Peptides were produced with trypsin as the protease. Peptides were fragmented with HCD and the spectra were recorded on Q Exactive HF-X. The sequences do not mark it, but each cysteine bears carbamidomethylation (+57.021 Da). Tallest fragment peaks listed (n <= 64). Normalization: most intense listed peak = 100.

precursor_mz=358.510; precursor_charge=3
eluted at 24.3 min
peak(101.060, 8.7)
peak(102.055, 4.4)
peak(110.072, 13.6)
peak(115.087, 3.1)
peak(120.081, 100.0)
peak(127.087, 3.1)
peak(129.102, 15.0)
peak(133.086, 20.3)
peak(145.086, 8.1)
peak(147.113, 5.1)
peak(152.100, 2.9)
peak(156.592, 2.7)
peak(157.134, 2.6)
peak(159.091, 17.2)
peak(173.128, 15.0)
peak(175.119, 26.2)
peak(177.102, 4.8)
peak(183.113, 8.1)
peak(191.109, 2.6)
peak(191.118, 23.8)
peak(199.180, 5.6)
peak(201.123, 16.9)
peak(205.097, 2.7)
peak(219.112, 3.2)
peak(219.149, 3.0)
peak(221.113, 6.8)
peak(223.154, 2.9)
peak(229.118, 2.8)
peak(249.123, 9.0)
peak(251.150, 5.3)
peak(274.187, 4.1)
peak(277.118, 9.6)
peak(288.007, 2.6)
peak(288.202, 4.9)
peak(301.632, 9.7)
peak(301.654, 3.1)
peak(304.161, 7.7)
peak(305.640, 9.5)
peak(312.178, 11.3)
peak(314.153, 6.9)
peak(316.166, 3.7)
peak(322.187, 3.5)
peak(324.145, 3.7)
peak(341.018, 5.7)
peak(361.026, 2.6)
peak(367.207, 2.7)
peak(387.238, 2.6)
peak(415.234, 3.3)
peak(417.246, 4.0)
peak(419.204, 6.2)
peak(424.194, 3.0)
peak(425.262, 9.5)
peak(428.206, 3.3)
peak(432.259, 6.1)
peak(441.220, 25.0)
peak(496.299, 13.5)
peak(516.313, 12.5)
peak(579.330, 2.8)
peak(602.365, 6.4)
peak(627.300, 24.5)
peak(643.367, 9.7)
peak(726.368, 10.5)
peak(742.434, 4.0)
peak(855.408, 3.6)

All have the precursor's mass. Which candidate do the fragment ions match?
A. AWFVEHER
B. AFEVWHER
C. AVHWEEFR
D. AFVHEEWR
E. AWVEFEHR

Answer: B, AFEVWHER. Number of matched b and y ions: 4 for A, 10 for B, 2 for C, 4 for D and 5 for E.

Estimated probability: 0.99
Explained peaks: imm. E at 102.055 | imm. H at 110.072 | imm. F at 120.081 | imm. W at 159.091 | y(1) at 175.119 | a(2) at 191.118 | int. EV-CO at 201.123 | b(2) at 219.112 | y(3)(2+) at 221.113 | int. EV at 229.118 | int. FE-CO at 249.123 | int. FE at 277.118 | y(2) at 304.161 | y(4)-NH3(2+) at 305.640 | y(4)(2+) at 314.153 | int. WH at 324.145 | y(6)-H2O(2+) at 419.204 | y(3)-NH3 at 424.194 | y(6)(2+) at 428.206 | y(3) at 441.220 | y(4) at 627.300 | y(5) at 726.368 | y(6) at 855.408
Likely also present: KGFVFALHR, charge 3, m/z 358.88; its peaks: y(2) at 312.178 | y(3) at 425.262 | b(4) at 432.259 | y(4) at 496.299 | b(5) at 579.330 | y(5) at 643.367 | y(6) at 742.434